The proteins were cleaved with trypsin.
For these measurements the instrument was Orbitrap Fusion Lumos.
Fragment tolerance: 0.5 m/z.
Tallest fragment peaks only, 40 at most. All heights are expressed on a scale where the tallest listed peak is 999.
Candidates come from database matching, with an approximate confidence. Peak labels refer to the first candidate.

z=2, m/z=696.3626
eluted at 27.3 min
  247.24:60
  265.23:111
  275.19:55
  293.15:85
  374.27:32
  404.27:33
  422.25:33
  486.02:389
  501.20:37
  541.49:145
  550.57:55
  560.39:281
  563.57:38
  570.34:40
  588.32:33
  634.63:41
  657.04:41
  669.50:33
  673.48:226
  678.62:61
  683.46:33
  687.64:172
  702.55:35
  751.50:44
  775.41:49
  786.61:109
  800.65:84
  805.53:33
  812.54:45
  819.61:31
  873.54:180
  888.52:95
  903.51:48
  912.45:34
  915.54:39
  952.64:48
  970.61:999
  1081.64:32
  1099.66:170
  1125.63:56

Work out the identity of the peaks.
y3 +AKR (374.27); y5 +GE (560.39); y6 +I (673.48); y7 +L (786.61); y8 +S (873.54); y9 +P (970.61); y9^2 (486.02); y10 +E (1099.66); y10^2 (550.57); b2 +EY (293.15); b3 +E (422.25); y9-H2O (952.64); y10-H2O (1081.64); y10-H2O^2 (541.49); b2-H2O (275.19); b3-H2O (404.27); b4-H2O (501.20); b5-H2O (588.32); a2 (265.23); precursor-H2O^2 (687.64)

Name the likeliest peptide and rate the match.
EYEPSLIGEAKR [0.99]

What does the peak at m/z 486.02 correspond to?
The m/z 486.02 peak is y9^2, meaning the last 9 residues (PSLIGEAKR), charge 2+.

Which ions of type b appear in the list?
b2 and b3.